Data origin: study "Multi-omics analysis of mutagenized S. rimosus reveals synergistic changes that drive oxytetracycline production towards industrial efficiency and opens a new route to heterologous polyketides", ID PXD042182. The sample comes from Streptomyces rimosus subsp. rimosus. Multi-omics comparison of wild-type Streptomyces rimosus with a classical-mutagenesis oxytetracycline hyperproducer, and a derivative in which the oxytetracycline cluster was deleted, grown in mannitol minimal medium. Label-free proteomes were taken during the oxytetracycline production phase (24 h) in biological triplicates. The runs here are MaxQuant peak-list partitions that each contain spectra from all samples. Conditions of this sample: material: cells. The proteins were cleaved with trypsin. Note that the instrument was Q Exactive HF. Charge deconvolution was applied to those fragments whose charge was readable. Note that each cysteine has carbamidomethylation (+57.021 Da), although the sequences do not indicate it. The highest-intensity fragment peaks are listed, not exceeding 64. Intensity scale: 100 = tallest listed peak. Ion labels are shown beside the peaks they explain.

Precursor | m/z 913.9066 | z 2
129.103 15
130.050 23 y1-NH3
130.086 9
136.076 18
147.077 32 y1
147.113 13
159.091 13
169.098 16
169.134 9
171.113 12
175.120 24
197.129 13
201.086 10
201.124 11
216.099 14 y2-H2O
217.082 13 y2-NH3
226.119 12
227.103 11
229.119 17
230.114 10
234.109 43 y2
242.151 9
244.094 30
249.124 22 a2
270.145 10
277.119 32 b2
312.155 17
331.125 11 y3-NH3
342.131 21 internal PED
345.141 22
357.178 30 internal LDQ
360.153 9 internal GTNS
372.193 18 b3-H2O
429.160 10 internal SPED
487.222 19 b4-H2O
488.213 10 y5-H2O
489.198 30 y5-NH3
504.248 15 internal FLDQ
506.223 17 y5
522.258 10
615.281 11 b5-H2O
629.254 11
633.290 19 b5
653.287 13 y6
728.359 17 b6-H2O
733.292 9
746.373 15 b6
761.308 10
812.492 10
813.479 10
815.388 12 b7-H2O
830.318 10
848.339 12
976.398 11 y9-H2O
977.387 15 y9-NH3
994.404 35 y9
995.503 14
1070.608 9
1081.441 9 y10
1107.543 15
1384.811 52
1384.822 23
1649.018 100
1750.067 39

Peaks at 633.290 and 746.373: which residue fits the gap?
It works out to 113.083, which fits leucine or isoleucine (L/I) (residue mass 113.084).

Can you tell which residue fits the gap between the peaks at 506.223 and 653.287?
The difference is 147.064, which corresponds to phenylalanine (F), residue mass 147.068.

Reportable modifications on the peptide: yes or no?
No.

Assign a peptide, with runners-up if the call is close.
EFLDQISPEDFGTNSQ - 99%

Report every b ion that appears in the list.
b2, b5 and b6.

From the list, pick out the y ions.
y1, y2, y5, y6, y9 and y10.

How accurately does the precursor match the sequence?
Error in ppm: -1.1 (calculated m/z 913.9076).

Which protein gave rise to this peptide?
BFN domain-containing protein (SRIMR7_35870, A0ABY3ZDI0), residues 142 to 157.